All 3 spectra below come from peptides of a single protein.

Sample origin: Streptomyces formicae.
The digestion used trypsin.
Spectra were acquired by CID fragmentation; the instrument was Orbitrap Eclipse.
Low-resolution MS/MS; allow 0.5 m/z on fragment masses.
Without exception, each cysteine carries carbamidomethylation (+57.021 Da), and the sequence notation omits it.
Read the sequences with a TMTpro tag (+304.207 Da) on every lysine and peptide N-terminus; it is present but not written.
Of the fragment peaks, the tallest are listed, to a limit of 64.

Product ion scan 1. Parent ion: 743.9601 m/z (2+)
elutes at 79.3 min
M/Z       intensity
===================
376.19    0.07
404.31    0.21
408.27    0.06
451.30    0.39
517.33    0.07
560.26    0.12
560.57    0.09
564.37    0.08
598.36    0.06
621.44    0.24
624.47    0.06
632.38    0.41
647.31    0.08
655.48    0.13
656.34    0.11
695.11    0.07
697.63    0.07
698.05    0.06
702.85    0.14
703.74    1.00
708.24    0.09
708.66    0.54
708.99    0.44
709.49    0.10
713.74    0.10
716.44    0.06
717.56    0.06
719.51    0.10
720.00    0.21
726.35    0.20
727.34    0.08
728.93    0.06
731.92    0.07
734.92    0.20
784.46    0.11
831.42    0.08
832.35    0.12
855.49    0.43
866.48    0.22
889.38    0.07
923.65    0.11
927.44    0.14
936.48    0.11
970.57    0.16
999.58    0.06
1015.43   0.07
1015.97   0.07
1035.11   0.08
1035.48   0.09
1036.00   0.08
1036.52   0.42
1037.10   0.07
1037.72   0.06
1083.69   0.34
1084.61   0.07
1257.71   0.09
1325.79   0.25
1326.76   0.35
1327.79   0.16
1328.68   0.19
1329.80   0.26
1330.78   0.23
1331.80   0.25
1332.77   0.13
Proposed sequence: VLDAYGLK - confident, 99%
Peaks accounted for: a1+ at 376.19, b1+ at 404.31, y1+ at 451.30, b2+ at 517.33, y2+ at 564.37, y3+ at 621.44, b3+ at 632.38, precursor-H2O++ at 734.92, y4+ at 784.46, y5+ at 855.49, b5+ at 866.48, b6+ at 923.65, y6+ at 970.57, b7+ at 1036.52, y7+ at 1083.69, y7+ isotope at 1084.61

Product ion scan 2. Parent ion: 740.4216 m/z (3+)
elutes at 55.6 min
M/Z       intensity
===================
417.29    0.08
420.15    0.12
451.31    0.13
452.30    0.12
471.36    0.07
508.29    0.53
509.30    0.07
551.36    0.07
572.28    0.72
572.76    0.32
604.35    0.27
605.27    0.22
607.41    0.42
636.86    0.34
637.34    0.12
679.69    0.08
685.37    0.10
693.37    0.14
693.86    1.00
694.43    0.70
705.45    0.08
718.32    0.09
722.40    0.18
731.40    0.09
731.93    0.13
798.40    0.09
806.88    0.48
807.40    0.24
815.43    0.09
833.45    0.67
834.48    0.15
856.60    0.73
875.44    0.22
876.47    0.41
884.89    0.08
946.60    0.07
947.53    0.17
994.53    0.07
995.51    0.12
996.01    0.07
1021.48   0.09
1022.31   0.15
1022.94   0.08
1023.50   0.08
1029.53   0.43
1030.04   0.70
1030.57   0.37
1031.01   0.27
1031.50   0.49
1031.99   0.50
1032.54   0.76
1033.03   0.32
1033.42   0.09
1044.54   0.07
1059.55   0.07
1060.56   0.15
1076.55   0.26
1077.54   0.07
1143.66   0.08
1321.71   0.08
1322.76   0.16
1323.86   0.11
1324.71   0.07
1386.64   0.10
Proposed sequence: KGFSDENPEVGK - confident, 99%
Peaks accounted for: y5++ at 417.29, y1+ at 451.31, b3++ at 471.36, y2+ at 508.29, y2+ isotope at 509.30, b5++ at 572.28, y3+ at 607.41, b6++ at 636.86, b7++ at 693.86, y4-H2O+ at 718.32, b9++ at 806.88, y5-H2O+ at 815.43, y5+ at 833.45, y5+ isotope at 834.48, b10++ at 856.60, b11++ at 884.89, y6+ at 947.53, y7-NH3+ at 1059.55, y7+ at 1076.55, y7+ isotope at 1077.54, b5+ at 1143.66, b7+ at 1386.64

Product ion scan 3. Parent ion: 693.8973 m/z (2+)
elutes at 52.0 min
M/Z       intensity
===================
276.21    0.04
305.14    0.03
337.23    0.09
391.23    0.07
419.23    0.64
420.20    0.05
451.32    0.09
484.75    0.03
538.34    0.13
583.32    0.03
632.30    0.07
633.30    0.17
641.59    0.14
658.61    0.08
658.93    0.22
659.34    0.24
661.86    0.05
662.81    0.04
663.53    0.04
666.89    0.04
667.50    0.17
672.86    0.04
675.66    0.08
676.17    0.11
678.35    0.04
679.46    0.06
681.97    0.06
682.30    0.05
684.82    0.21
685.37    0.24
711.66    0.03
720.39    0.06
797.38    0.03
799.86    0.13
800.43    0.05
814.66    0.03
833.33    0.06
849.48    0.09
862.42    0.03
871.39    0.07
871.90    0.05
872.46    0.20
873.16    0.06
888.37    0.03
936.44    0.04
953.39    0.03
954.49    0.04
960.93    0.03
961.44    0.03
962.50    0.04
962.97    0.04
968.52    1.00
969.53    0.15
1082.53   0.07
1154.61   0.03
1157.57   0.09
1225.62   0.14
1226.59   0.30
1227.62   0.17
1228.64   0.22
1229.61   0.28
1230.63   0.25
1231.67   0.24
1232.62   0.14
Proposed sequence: NPGFESK - confident, 99%
Peaks accounted for: a1+ at 391.23, b1+ at 419.23, b1+ isotope at 420.20, y1+ at 451.32, y6++ at 484.75, y2+ at 538.34, y3+ at 667.50, precursor-H2O++ at 684.82, b4+ at 720.39, y4-NH3+ at 797.38, b5+ at 849.48, y5+ at 871.39, b6+ at 936.44, y6+ at 968.52, y6+ isotope at 969.53

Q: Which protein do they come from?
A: Glycine betaine ABC transport system, permease/glycine betaine-binding protein OpuABC (KY5_1420c, A0A291Q4I4).

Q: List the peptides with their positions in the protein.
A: VLDAYGLK (466-473), KGFSDENPEVGK (538-549), NPGFESK (858-864).

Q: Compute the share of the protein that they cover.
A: Residues covered: 27; residues in the protein: 869; coverage: 3%.